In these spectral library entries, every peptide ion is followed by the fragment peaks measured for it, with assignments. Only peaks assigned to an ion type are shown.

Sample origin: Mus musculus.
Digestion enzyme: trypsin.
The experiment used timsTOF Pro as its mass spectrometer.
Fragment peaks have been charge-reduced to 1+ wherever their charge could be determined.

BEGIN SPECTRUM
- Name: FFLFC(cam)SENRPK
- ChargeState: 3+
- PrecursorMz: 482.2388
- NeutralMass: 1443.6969
Ion m/z | Relative | Ion
--- | --- | ---
890.413 | 1.00 | y7
730.384 | 0.71 | y6
1037.481 | 0.67 | y8
1297.635 | 0.28 | y10
267.148 | 0.21 | a2
514.311 | 0.21 | y4
643.351 | 0.19 | y5
873.390 | 0.08 | y7-NH3
408.230 | 0.06 | b3
713.356 | 0.06 | y6-NH3
233.166 | 0.05 | internal FL-CO
261.159 | 0.03 | internal FL
437.198 | 0.03 | y7-NH3^2+
872.401 | 0.03 | y7-H2O
400.196 | 0.03 | internal ENR
313.175 | 0.02 | y5-H2O^2+
510.242 | 0.02 | y8-H2O^2+
295.142 | 0.02 | b2
1019.476 | 0.02 | y8-H2O
487.226 | 0.02 | internal SENR
436.703 | 0.01 | y7-H2O^2+
308.106 | 0.01 | internal FC(cam)
END SPECTRUM
How sure: 0.99

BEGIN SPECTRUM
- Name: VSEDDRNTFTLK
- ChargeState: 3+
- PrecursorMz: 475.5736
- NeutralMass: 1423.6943
Ion m/z | Relative | Ion
--- | --- | ---
1325.628 | 1.00 | y11
1238.598 | 0.34 | y10
1307.617 | 0.16 | y11-H2O
994.535 | 0.11 | y8
1109.553 | 0.09 | y9
459.198 | 0.04 | b8^2+
1220.596 | 0.04 | y10-H2O
609.354 | 0.02 | y5
216.096 | 0.02 | internal NT
END SPECTRUM
How sure: 0.98

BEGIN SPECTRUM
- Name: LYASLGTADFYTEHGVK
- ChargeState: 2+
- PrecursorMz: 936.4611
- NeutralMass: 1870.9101
Ion m/z | Relative | Ion
--- | --- | ---
1871.923 | 1.00 | precursor
1595.771 | 0.26 | y15
417.214 | 0.15 | b4-H2O
1166.548 | 0.14 | y10
1095.503 | 0.13 | y9
1324.618 | 0.13 | y12
277.153 | 0.12 | b2
833.414 | 0.12 | y7
348.193 | 0.10 | b3
762.870 | 0.09 | y14^2+
1267.593 | 0.08 | y11
759.401 | 0.08 | b8-H2O
980.479 | 0.06 | y8
440.259 | 0.06 | y4
670.349 | 0.05 | y6
1758.842 | 0.05 | y16
520.312 | 0.05 | a5
548.306 | 0.05 | b5
530.300 | 0.05 | b5-H2O
634.296 | 0.05 | y11^2+
407.225 | 0.04 | a4
706.377 | 0.04 | b7
569.301 | 0.04 | y5
435.223 | 0.04 | b4
870.914 | 0.03 | y16-H2O^2+
END SPECTRUM
How sure: 0.99

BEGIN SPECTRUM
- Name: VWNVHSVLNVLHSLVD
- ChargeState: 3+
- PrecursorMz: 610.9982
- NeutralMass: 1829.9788
Ion m/z | Relative | Ion
--- | --- | ---
1731.909 | 1.00 | y15
1485.790 | 0.87 | b13
1598.874 | 0.81 | b14
1545.838 | 0.48 | y14
1830.969 | 0.39 | precursor
896.481 | 0.36 | y8
1467.778 | 0.35 | b13-H2O
790.938 | 0.32 | b14-H2O^2+
849.472 | 0.29 | b15^2+
699.886 | 0.16 | b12^2+
574.813 | 0.16 | b10^2+
683.376 | 0.15 | y6
723.354 | 0.14 | b6
318.665 | 0.14 | b5^2+
1527.819 | 0.12 | y14-H2O
437.249 | 0.11 | internal HSVL
258.162 | 0.10 | a2
570.284 | 0.10 | y5
1049.550 | 0.08 | b9
END SPECTRUM
How sure: 0.99